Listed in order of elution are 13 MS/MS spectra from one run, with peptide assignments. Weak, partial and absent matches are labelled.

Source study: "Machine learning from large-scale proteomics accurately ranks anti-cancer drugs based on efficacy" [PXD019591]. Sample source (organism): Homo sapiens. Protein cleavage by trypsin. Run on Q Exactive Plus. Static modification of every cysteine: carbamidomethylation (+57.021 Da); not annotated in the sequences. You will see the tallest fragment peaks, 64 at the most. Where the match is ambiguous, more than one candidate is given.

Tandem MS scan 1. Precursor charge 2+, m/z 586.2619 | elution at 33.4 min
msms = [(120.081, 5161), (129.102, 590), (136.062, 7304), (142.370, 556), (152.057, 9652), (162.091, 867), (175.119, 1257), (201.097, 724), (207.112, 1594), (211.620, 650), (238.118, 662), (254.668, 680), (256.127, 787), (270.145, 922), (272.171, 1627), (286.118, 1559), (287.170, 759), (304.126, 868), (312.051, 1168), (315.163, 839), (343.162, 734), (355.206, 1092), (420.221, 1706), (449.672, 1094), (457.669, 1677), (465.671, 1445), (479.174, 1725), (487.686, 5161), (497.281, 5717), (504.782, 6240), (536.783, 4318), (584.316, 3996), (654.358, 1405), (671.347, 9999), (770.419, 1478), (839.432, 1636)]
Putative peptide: FSS(ph)VSSPQPR
Certainty: 0.95
Calculated monoisotopic mass: 1170.5071 Da | Protein match: NHS-like protein 3 (NHSL3, Q9P206)
Fragment assignments:
- imm(F), 120.081
- y1, 175.119
- a2, 207.112
- y2, 272.171
- b3-98, 304.126
- y8-98^2+, 420.221
- y4, 497.281
- y5, 584.316
- y6, 671.347
- y7, 770.419
- y8-98, 839.432

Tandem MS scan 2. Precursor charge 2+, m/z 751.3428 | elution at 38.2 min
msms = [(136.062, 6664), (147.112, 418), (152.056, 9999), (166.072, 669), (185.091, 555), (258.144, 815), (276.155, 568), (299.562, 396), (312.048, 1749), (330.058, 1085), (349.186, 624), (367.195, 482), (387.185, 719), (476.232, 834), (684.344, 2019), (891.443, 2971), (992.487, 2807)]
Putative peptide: QTS(ph)LTSSQLAEEK
Certainty: 0.55
Could also be: QT(ph)SLTSSQLAEEK (0.35)
These differ only in where the modification sits.
Protein match: Angiomotin-like protein 1 (AMOTL1, Q8IY63)
Fragment assignments for the leading candidate:
- y1, 147.112
- y2-18, 258.144
- y2, 276.155
- y3-18, 387.185
- y4, 476.232
- y8, 891.443
- y9, 992.487

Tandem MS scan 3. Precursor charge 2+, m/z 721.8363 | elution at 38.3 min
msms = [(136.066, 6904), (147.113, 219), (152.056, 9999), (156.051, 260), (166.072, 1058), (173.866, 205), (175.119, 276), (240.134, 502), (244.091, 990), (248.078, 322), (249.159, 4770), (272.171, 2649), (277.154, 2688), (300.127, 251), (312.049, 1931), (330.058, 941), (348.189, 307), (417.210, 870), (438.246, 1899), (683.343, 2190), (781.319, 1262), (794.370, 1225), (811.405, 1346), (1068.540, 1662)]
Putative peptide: YIASVQGSTPS(ph)PR
Certainty: 0.95
Calculated monoisotopic mass: 1441.6603 Da | Protein match: E3 SUMO-protein ligase RanBP2 (RANBP2, P49792)
Fragment assignments:
- y1, 175.119
- a2, 249.159
- y2, 272.171
- b2, 277.154
- b3, 348.189
- b4-18, 417.210
- y4-98, 438.246
- y7-98, 683.343
- y7, 781.319
- y8-98, 811.405
- y11-98, 1068.540

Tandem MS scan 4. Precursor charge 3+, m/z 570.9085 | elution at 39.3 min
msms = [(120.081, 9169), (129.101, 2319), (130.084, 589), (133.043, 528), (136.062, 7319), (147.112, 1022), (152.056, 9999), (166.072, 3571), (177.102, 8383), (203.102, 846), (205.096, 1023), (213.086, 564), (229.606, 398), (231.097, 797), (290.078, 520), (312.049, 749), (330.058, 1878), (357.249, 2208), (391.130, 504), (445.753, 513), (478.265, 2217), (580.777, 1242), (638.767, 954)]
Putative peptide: GFTECEM(ox)TKSS(ph)PLK
Certainty: 0.55
Could also be: GFTECEM(ox)TKS(ph)SPLK (0.20); GFTECEM(ox)T(ph)KSSPLK (0.10)
These differ only in where the modification sits.
Protein match: Anillin (ANLN, Q9NQW6)
Fragment assignments for the leading candidate:
- imm(F), 120.081
- y1-18, 129.101
- y1-17, 130.084
- imm(C(cam)), 133.043
- y1, 147.112
- a2, 177.102
- int TE-28, 203.102
- b2, 205.096
- int TE-18, 213.086
- int TE, 231.097
- y3, 357.249
- int TEC, 391.130
- y10^2+, 638.767

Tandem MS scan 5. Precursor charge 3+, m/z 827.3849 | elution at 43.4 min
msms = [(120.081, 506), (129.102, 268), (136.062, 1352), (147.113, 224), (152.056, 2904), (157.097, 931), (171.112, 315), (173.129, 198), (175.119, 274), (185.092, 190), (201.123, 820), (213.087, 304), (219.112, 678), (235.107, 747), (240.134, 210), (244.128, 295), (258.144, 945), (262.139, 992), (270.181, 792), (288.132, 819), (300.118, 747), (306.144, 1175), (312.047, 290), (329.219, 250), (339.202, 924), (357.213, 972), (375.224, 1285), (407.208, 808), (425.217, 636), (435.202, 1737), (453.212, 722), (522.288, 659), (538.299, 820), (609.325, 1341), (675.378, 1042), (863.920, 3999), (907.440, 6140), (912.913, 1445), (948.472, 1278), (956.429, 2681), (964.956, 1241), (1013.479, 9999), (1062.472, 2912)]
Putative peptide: VGLSPDSPAGDRNS(ph)VGSEGSVGSIR
Certainty: 0.85
Calculated monoisotopic mass: 2479.1340 Da | Protein match: Caskin-2 (CASKIN2, Q8WXE0)
Fragment assignments:
- a2, 129.102
- b2, 157.097
- int GL, 171.112
- int LS-28, 173.129
- y1, 175.119
- int SP, 185.092
- int LS, 201.123
- int PD, 213.087
- int GLS-18, 240.134
- int VGS, 244.128
- int GLS, 258.144
- b3, 270.181
- int SPD, 300.118
- a4, 329.219
- b4-18, 339.202
- b4, 357.213
- y7, 675.378
- y18-98^2+, 863.920
- y19-98^2+, 907.440
- y18^2+, 912.913
- y10, 948.472
- y19^2+, 956.429
- y20-98^2+, 964.956
- y21-98^2+, 1013.479
- y21^2+, 1062.472

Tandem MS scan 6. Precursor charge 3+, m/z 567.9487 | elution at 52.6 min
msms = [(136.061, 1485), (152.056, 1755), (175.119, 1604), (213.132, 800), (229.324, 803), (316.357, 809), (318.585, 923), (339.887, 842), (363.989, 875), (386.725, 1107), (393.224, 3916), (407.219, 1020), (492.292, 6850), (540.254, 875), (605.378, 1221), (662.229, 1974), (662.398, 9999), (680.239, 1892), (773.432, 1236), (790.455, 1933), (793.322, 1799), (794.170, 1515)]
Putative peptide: RAS(ph)DTSLTQGIVAFR
Certainty: 0.60
Could also be: RASDT(ph)SLTQGIVAFR (0.15); RASDTS(ph)LTQGIVAFR (0.10)
These differ only in where the modification sits.
Protein match: Serine/threonine-protein kinase SIK2 (SIK2, Q9H0K1)
Fragment assignments for the leading candidate:
- y1, 175.119
- y3, 393.224
- y4, 492.292
- y5, 605.378
- y6, 662.398
- b6-18, 680.239
- y7-17, 773.432
- y7, 790.455
- b7-18, 793.322

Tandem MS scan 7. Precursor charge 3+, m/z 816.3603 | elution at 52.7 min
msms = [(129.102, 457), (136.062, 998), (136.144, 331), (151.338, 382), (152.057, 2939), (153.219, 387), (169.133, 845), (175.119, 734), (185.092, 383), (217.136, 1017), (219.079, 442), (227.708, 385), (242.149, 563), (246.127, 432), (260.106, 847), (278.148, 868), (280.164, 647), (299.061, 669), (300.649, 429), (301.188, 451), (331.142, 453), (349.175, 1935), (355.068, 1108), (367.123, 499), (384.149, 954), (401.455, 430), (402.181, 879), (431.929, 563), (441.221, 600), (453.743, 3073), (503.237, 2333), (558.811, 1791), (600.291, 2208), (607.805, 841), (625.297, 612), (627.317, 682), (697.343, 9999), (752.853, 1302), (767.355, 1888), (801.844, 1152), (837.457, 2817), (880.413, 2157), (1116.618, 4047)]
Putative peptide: AMQCIQIPNGDLQNS(ph)PPPACR
Certainty: 0.90
Calculated monoisotopic mass: 2446.0593 Da | Protein match: StAR-related lipid transfer protein 13 (STARD13, Q9Y3M8)
Fragment assignments:
- y1, 175.119
- int IQ, 242.149
- int MQ, 260.106
- y5^2+, 300.649
- b3, 331.142
- y6^2+, 349.175
- int PNGD, 384.149
- int QCI, 402.181
- y4, 503.237
- y5, 600.291
- int PNGDLQ, 625.297
- y6, 697.343
- y14-98^2+, 752.853
- y14^2+, 801.844
- y8-98, 880.413

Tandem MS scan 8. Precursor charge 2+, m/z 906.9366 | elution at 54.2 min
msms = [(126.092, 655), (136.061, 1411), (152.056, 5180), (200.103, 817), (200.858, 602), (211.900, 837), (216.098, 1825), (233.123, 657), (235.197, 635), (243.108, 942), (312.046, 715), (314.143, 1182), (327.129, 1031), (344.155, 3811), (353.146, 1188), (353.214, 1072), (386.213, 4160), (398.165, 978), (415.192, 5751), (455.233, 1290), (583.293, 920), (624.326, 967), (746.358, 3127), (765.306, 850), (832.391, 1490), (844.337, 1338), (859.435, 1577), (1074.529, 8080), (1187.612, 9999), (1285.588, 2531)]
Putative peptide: TNQAILSQLYQS(ph)PNR
Certainty: 0.99
Calculated monoisotopic mass: 1811.8567 Da | Protein match: ELAV-like protein 2 (ELAVL2, Q12926)
Fragment assignments:
- int QA, 200.103
- b2, 216.098
- int NQ, 243.108
- int NQA, 314.143
- b3-17, 327.129
- b3, 344.155
- y3, 386.213
- b4-17, 398.165
- b4, 415.192
- y4-98, 455.233
- y5-98, 583.293
- y6-98, 746.358
- y6, 844.337
- y7-98, 859.435
- y9-98, 1074.529
- y10-98, 1187.612
- y10, 1285.588

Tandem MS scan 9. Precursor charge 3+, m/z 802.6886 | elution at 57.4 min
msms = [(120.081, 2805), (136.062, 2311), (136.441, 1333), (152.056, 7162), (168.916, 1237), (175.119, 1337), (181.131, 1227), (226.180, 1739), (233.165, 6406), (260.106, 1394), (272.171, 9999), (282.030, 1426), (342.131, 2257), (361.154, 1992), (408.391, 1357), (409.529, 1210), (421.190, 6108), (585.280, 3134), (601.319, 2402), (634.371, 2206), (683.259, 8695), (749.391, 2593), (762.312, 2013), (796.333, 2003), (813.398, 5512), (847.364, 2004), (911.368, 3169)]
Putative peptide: FICVTPTTCSNTIDLPM(ox)S(ph)PR
Certainty: 0.90
Calculated monoisotopic mass: 2405.0467 Da | Protein match: Signal transducer and activator of transcription 3 (STAT3, P40763)
Fragment assignments:
- imm(F), 120.081
- y1, 175.119
- a2, 233.165
- int CV, 260.106
- y2, 272.171
- y5^2+, 342.131
- int CVT, 361.154
- b3, 421.190
- y5-98, 585.280
- y5, 683.259
- y6, 796.333
- y7-98, 813.398
- y7, 911.368

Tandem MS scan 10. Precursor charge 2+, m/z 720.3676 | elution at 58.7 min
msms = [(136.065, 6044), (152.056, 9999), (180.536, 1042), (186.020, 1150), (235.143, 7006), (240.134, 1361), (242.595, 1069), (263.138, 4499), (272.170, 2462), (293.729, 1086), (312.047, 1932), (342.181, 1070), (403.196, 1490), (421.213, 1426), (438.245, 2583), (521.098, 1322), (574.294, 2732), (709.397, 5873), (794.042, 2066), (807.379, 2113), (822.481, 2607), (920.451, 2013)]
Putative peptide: YVASVLGLTPS(ph)PR
Certainty: 0.95
Calculated monoisotopic mass: 1438.7221 Da
Fragment assignments:
- a2, 235.143
- b2, 263.138
- y2, 272.170
- b4-18, 403.196
- b4, 421.213
- y4-98, 438.245
- y7-98, 709.397
- y7, 807.379
- y8-98, 822.481
- y8, 920.451

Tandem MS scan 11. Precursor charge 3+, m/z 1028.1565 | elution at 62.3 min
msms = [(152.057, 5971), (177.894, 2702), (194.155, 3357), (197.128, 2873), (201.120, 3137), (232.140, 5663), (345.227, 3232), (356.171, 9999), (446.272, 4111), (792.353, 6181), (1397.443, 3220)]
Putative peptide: TVQPVAM(ox)GPDGLPVDASSVSNNY(ph)IQTLGR
Certainty: 0.40
Could also be: TVQPVAM(ox)GPDGLPVDASSVS(ph)NNYIQTLGR (0.10)
These differ only in where the modification sits.
Fragment assignments for the leading candidate:
- b2, 201.120
- y2, 232.140
- y3, 345.227
- y4, 446.272

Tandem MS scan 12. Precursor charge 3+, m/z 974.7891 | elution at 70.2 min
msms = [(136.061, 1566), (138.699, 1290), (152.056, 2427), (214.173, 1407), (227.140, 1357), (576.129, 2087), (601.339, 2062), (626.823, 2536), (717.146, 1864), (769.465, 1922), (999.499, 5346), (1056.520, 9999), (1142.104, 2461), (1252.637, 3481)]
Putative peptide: (ac)-ALVTVSRS(ph)PPGSGAST(ph)PVGPWDQAVQR
Certainty: 0.15
Could also be: (ac)-ALVTVSRS(ph)PPGS(ph)GASTPVGPWDQAVQR (0.10); (ac)-ALVTVSRS(ph)PPGSGAS(ph)TPVGPWDQAVQR (0.05); (ac)-ALVT(ph)VSRS(ph)PPGSGASTPVGPWDQAVQR (0.05)
These differ only in where the modification sits.
Fragment assignments for the leading candidate:
- b2, 227.140
- y5, 601.339
- y11^2+, 626.823
- b7, 769.465
- y8, 999.499
- y9, 1056.520
- y11, 1252.637

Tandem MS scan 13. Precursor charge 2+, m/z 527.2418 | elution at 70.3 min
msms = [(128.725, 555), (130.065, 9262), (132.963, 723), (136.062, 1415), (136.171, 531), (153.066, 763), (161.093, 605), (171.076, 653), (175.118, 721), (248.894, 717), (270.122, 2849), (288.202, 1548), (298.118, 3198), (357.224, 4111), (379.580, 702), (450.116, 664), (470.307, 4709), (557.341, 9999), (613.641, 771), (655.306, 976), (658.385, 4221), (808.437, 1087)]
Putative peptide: (pyro)-QWTSLS(ph)LR
Certainty: 0.99
Calculated monoisotopic mass: 1052.4692 Da | Protein match: LIM domain and actin-binding protein 1 (LIMA1, Q9UHB6)
Fragment assignments:
- y1, 175.118
- a2, 270.122
- y2, 288.202
- b2, 298.118
- y3-98, 357.224
- y4-98, 470.307
- y5-98, 557.341
- y5, 655.306
- y6-98, 658.385